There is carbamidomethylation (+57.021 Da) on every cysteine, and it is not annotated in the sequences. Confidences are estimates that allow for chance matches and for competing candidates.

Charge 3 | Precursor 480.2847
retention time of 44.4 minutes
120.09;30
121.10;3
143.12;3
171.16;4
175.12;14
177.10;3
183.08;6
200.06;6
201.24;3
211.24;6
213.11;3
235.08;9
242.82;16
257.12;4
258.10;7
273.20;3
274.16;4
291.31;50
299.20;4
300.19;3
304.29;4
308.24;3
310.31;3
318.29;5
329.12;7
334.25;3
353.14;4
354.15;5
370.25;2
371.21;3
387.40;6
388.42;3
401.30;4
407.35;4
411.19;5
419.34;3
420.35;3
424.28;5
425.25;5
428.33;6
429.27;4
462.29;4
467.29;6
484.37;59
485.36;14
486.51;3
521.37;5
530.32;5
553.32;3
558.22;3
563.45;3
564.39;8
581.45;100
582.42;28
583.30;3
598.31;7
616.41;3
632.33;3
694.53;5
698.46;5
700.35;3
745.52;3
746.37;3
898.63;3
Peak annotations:
mz,ion
175.12,y1 +R
274.16,y2 +V
387.40,y3 +L
484.37,y4 +P
242.82,y4++
581.45,y5 +P
694.53,y6 +L
898.63,y8 +GF
171.16,b2 +VA
299.20,b3 +Q
428.33,b4 +E
598.31,b6 +IG
745.52,b7 +F
564.39,y5-NH3
120.09,immonium F
485.36,y4 M+1
582.42,y5 M+1
Putative peptide: VAQEIGFLPPLVR
Match probability: 99%
Modifications: none; Elemental formula: C68H111N17O17; Precursor mass error: -1.5 ppm; Share of listed intensity explained: 57%; Cleavages seen: 11 of 12; Observed mass: 1437.832 Da; Order not shown by the fragments: V1-A2

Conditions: The material is from Buchnera aphidicola str. APS (Acyrthosiphon pisum). Tests a procedure to isolate flagellum basal body complexes from the membrane of the aphid endosymbiont Buchnera aphidicola. Samples were taken at five successive purification steps (lysate, pH 10, first spin, third spin, final pellet) and analysed by proteomics to follow the enrichment of flagellum-related proteins. The sample: strain: APS (symbiont of Acyrthosiphon pisum); material: Buchnera cells isolated from pea aphids; host: Acyrthosiphon pisum line LSR1, 4th instar. Peptides were produced with trypsin as the protease. The instrument used was Orbitrap Fusion. Fragment masses are of low resolution, good to about 0.5 m/z.